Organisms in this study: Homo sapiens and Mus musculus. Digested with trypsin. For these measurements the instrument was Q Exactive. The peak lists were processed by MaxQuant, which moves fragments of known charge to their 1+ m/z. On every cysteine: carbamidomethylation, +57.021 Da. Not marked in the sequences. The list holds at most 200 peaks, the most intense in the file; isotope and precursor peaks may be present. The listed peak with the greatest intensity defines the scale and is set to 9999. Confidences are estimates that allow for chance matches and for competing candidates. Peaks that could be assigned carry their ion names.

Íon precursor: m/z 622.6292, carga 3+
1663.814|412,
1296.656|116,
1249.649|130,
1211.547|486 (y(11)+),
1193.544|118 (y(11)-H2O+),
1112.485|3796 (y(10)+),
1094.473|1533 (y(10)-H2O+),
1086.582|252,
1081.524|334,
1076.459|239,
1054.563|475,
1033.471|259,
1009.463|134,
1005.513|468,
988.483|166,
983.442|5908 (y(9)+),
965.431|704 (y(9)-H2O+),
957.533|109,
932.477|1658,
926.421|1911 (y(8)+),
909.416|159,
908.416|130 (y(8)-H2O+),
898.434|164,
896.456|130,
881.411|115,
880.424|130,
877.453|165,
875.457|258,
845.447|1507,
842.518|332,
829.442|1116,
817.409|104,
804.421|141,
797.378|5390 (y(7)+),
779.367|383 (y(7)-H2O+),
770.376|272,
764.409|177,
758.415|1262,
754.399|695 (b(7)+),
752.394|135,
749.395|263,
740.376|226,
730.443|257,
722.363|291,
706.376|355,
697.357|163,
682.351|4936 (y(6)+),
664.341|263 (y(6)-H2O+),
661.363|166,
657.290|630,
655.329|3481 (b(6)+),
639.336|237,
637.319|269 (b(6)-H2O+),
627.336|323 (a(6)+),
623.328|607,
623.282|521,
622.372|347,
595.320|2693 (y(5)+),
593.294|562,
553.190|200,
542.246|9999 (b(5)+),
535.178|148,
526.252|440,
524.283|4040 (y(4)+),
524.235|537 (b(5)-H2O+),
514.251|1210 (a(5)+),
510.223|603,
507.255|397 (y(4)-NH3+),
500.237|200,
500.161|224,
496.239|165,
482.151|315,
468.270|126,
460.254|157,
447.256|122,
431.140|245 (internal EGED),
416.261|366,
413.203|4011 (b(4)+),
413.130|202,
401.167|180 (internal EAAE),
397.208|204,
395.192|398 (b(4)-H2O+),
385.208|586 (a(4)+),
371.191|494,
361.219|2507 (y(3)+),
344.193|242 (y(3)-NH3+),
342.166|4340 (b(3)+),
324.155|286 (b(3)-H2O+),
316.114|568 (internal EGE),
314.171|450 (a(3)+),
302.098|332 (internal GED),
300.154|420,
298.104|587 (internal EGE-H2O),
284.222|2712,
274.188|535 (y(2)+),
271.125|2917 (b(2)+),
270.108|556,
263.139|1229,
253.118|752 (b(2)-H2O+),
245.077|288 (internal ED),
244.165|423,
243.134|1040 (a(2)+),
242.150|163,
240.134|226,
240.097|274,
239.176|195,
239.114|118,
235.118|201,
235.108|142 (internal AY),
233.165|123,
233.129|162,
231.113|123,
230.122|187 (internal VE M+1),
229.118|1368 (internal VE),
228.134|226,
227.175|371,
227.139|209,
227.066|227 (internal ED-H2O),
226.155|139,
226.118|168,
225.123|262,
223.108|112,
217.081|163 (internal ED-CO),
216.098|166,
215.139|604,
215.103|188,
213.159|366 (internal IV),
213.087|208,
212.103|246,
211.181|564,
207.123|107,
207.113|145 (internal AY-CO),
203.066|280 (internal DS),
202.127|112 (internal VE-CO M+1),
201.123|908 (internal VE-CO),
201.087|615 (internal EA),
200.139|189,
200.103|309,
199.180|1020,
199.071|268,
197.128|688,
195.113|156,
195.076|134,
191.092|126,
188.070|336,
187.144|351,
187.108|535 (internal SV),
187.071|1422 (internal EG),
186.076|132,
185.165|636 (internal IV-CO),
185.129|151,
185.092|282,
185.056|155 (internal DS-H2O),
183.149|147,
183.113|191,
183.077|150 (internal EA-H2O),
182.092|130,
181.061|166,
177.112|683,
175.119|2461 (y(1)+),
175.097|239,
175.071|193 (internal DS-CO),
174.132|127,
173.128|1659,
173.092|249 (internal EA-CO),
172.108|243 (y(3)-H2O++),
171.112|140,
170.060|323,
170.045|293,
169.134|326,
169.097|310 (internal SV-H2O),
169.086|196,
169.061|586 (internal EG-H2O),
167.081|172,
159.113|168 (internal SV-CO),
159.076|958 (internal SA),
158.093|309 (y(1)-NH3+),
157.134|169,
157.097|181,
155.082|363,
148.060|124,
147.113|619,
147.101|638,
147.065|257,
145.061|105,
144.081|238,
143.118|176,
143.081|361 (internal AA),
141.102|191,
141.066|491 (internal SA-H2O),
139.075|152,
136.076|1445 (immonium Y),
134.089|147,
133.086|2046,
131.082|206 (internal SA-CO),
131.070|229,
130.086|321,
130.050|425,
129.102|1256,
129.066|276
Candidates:
* [Acetyl]-VEAAEIVEGEDSAYSVR | fairly high
Molecular formula: C79H124N20O32
Calculated mass: 1864.8691 Da
Mass error: -1.8 ppm
Matched intensity: 64%
Bond coverage: 15 of 16
Taxon: Homo sapiens
Precursor neutral mass: 1864.866 Da
Order not fixed by the main ion series: V1-E2